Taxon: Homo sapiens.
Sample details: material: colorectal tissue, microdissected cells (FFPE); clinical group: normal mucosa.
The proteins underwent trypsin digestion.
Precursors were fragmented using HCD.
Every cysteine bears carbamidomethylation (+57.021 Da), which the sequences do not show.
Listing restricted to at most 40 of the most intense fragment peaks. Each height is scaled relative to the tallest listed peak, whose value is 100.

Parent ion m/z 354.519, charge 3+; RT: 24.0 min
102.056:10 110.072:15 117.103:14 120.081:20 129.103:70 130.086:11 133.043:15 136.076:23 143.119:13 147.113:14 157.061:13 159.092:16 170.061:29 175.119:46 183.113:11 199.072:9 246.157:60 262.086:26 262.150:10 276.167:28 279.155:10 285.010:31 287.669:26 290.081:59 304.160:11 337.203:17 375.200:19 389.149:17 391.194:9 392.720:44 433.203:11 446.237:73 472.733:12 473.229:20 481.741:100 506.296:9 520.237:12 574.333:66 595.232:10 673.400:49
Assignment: VCEVKAEAR, probability 99%
Modifications: only the fixed ones | Elemental formula: C43H76N14O15S | Matched intensity: 63% | Species: Homo sapiens | Order taken from the database: C2-E3
What each peak is:
102.056 imm E
133.043 imm C(cam)
175.119 y1
246.157 y2
262.086 CE-CO internal
279.155 y5-NH3++
287.669 y5++
290.081 CE internal
337.203 y6++
375.200 y3
389.149 b3
392.720 y7-H2O++
446.237 y4
472.733 y8-H2O++
473.229 y8-NH3++
481.741 y8++
574.333 y5
673.400 y6